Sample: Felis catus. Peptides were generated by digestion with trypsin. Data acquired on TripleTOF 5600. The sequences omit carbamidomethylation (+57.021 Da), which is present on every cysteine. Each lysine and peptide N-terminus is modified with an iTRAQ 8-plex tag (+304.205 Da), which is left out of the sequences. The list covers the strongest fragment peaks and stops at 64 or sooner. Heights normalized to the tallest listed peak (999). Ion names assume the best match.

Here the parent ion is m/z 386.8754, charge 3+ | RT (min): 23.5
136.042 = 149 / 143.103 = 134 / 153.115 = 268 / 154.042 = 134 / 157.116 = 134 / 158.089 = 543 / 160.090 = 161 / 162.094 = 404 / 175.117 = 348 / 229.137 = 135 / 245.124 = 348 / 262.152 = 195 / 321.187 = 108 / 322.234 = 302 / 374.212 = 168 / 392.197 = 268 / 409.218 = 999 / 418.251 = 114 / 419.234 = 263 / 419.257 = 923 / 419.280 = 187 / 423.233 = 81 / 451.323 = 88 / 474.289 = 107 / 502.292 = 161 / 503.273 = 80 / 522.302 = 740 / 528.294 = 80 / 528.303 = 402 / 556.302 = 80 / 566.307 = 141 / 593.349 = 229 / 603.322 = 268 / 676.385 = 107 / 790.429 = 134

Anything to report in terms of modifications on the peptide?
Yes, as follows: oxidation on M2.

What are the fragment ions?
ion	m/z
y1	175.117
y2	262.152
y3	409.218
y4	522.302
y5	593.349
b1	419.257
y2-NH3	245.124
y3-NH3	392.197
b2-CH4SO	502.292

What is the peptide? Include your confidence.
{"NM[+15.9949]ALFSR": 0.99}

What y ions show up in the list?
y1, y2, y3, y4 and y5.

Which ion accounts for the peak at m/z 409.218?
That peak, m/z 409.218, is y3: the last 3 residues (FSR), charge 1+.

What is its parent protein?
Thymocyte nuclear protein 1 (THYN1, A0ABI7XBA0), residues 198 to 204.

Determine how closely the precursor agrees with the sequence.
Theoretical m/z = 386.8796, thus error = -10.9 ppm.